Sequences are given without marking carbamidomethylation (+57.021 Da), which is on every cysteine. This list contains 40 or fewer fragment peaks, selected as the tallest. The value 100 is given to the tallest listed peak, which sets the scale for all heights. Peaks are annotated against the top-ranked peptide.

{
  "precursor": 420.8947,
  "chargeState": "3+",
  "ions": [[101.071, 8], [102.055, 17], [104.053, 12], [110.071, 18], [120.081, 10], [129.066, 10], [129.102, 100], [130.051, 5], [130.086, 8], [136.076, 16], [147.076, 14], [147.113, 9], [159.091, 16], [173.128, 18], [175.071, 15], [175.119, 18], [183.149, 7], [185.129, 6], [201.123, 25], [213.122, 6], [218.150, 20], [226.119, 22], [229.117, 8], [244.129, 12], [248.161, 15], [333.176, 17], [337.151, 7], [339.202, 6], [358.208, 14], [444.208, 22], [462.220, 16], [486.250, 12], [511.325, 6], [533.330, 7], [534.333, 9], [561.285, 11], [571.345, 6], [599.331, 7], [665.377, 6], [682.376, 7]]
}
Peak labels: 218.150 (y2); 333.176 (y3); 462.220 (y4); 561.285 (y5); 486.250 (b4); 599.331 (b5); 201.123 (y2-17); 444.208 (y4-18); 339.202 (b3-18); 682.376 (b6-18); 571.345 (a5); 102.055 (immonium E)
Match: KVEELTVEDKA
Probability correct: 0.99
Elemental formula: C54H93N13O21 | Bond coverage: 6 of 10 | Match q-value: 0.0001 | Taxon: Neurospora crassa | Observed mass: 1259.662 Da

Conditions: This one is from Neurospora crassa. The sample: strain: FGSC 2489; genotype: wild type; medium: Vogel's salts, pre-grown on 2% sucrose; treatment: glucomannodextrins; dose: 2 mM; time: 2 minute. Proteins were cut into peptides with trypsin. What were the spectra measured on? Q Exactive.